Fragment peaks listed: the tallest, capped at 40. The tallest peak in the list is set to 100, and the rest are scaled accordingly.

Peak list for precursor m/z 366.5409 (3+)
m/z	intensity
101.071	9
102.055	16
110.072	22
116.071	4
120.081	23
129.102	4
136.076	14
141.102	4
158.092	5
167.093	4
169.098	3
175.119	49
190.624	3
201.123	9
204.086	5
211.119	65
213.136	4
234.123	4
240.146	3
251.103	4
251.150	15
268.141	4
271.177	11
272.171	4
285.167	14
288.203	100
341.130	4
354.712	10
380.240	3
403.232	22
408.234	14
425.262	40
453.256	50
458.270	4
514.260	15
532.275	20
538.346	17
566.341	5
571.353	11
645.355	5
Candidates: {"(+57.02)-ARPALEDLR": "moderate, 65%"}
Measured neutral mass: 1096.601 Da
Peak identities:
| m/z | ion |
|---|---|
| 175.119 | y1 |
| 288.203 | y2 |
| 403.232 | y3 |
| 532.275 | y4 |
| 645.355 | y5 |
| 285.167 | b2 |
| 453.256 | b4 |
| 566.341 | b5 |
| 158.092 | y1-17 |
| 271.177 | y2-17 |
| 514.260 | y4-18 |
| 268.141 | b2-17 |
| 101.071 | a1 |
| 425.262 | a4 |
| 538.346 | a5 |
| 141.102 | internal-PA-28 |
| 169.098 | internal-PA |
| 102.055 | imm. E |

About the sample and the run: Source organism: Canis lupus familiaris. Recorded for this sample: material: serum; extract: SCX elution 100 mM NH4HCO3. Digestion of the proteins employed trypsin. Instrument = Q Exactive.